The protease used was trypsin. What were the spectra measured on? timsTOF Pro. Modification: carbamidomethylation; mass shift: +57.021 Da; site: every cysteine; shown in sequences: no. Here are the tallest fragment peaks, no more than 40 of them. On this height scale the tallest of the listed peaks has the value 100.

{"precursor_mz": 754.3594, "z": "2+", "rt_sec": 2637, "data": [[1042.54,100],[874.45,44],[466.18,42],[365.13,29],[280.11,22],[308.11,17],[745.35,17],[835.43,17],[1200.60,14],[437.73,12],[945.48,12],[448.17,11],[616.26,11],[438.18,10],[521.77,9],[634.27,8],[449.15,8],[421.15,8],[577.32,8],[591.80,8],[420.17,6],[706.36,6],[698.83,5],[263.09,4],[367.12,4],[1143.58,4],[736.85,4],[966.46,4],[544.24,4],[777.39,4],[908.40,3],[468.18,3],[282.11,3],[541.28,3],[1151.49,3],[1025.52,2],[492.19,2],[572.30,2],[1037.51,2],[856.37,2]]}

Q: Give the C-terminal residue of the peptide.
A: R, that is, arginine.

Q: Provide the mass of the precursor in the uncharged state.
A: The expression (m/z − 1.00728) × 2 evaluates to 1506.704 Da.

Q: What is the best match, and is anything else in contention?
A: CFGTPAPADTMIAR (secure)

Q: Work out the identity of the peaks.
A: y10 at 1042.54, y8 at 874.45, b4 at 466.18, b3 at 365.13, a2 at 280.11, b2 at 308.11, parent-H2O²⁺ at 745.35, y12 at 1200.60, y8²⁺ at 437.73, y9 at 945.48, b4-H2O at 448.17, b6-H2O at 616.26, a4 at 438.18, y10²⁺ at 521.77, b6 at 634.27, y12-H2O²⁺ at 591.80, y6 at 706.36, y11 at 1143.58, y7 at 777.39, y10-NH3 at 1025.52, y11²⁺ at 572.30

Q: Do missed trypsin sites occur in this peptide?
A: None present.